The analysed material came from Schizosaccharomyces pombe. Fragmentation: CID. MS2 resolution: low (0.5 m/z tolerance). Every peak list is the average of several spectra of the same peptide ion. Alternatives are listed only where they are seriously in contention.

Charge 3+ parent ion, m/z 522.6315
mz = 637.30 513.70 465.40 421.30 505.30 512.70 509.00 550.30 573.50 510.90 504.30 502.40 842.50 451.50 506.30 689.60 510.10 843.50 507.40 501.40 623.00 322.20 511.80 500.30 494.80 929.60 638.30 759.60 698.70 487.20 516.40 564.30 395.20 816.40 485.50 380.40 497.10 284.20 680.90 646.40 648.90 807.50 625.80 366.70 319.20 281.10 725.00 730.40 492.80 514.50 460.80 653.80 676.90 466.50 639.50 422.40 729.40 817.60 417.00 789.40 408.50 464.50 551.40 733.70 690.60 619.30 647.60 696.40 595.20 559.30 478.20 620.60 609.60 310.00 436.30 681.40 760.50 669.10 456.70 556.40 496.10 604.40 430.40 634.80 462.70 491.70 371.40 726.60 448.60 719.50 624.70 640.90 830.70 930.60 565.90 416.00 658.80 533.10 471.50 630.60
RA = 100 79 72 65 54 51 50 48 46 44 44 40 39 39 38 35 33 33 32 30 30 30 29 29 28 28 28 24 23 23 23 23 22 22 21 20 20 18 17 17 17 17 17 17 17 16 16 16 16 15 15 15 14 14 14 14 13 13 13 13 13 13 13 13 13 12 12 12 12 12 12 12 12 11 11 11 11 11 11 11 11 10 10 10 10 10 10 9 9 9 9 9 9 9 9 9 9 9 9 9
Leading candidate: VAQHPILGLSEVFR (99%)
Protein's organism: Schizosaccharomyces pombe
Peak labels:
322.20	y_2
380.40	b_7^2
421.30	y_3
422.40	y_3 iso1
436.30	b_4
460.80	y_8^2
465.40	b_9^2
509.00	b_10^2
550.30	y_4
551.40	y_4 iso1
565.90	y_10^2
573.50	b_11^2
623.00	b_12^2
637.30	y_5
638.30	y_5 iso1
646.40	b_6
696.40	b_13^2
759.60	b_7
760.50	b_7 iso1
807.50	y_7
816.40	b_8
817.60	b_8 iso1
929.60	b_9
930.60	b_9 iso1